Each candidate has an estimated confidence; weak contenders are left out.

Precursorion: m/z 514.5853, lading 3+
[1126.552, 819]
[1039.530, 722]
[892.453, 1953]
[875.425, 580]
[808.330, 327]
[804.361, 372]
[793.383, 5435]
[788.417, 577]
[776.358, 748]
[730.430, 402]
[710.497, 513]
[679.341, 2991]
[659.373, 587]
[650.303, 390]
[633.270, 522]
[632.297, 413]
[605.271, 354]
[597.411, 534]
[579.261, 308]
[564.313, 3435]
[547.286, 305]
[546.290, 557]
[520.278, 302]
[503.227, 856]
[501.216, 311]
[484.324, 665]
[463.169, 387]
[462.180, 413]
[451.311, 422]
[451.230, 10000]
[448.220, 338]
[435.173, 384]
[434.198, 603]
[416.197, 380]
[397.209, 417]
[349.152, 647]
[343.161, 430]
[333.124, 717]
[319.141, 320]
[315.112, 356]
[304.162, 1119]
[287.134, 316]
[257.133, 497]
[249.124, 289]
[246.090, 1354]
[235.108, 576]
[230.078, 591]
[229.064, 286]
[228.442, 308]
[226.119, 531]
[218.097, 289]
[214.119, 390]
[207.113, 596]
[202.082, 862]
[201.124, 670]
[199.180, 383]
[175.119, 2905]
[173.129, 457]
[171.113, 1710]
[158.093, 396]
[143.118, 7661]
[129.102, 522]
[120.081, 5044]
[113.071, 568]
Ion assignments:
120.081	imm(F)
143.118	a2
158.093	y1-NH3
171.113	b2
175.119	y1
202.082	internal-NS
207.113	internal-SF-CO
214.119	internal-VN
218.097	internal-MN-CO
226.119	y3²⁺
230.078	internal-ND
235.108	internal-SF
246.090	internal-MN
287.134	y2-NH3
304.162	y2
315.112	internal-MNS-H2O
333.124	internal-MNS
343.161	internal-NDI
349.152	internal-NSF
416.197	b4
448.220	internal-NSFV
451.230	y3
503.227	b5
547.286	y4-NH3
564.313	y4
633.270	b6-NH3
650.303	b6
679.341	y5
776.358	y6-NH3
793.383	y6
875.425	y7-NH3
892.453	y7
1039.530	y8
1126.552	y9
Candidate: GIMNSFVNDIFER
Probability: 0.99
Modified residues: none
Chemical formula: C68H104N18O21S
Intensity explained: 81%
Cleavages seen: 10 of 12
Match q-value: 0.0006
Order not shown by the fragments: G1-I2, M3-N4

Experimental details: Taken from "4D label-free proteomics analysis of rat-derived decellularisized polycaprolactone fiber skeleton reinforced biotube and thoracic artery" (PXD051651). This one is from Rattus norvegicus. Conditions of this sample: material: decellularized polycaprolactone fiber reinforced biotube. Proteins were subjected to digestion with trypsin. Precursors were fragmented using HCD; instrument: Orbitrap Fusion.